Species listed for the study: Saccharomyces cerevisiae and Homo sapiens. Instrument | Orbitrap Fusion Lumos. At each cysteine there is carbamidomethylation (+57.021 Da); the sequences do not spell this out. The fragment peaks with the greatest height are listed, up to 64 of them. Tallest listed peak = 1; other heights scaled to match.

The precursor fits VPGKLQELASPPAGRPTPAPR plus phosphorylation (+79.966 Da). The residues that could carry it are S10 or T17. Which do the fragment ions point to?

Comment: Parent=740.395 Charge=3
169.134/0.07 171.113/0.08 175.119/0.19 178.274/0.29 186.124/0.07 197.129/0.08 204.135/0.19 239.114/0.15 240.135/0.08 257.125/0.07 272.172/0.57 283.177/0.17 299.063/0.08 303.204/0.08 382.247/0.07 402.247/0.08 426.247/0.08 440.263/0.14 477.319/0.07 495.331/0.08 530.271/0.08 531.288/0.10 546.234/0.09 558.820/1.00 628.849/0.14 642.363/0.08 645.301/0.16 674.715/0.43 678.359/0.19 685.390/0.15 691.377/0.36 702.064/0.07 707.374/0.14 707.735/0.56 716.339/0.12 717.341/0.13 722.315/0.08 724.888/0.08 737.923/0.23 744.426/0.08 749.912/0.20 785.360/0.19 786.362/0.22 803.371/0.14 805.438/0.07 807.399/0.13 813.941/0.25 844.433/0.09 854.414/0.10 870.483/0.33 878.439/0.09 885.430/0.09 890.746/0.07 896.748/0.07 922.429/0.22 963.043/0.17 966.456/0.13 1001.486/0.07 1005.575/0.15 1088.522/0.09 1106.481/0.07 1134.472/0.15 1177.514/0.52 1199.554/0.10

Checked against y8^2 at 426.247 and y11^2 at 558.820: S10 fits, no fit for T17. The modification is assigned to S10: VPGKLQELAS[Phospho]PPAGRPTPAPR.

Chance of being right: 0.99
Fragment annotation:
- 175.119: y1
- 272.172: y2
- 440.263: y4
- 426.247: y8^2
- 558.820: y11^2
- 707.374: y20^3
- 197.129: b2
- 382.247: b4
- 495.331: b5
- 628.849: y13-H3PO4^2
- 685.390: y14-H3PO4^2
- 749.912: y15-H3PO4^2
- 813.941: y16-H3PO4^2
- 854.414: y16-NH3^2
- 870.483: y17-H3PO4^2
- 963.043: y19-H3PO4^2
- 477.319: b5-H2O
- 1005.575: b10-H3PO4
- 169.134: a2
- 707.735: prec-H3PO4^3
- 186.124: GK internal
- 283.177: PGK internal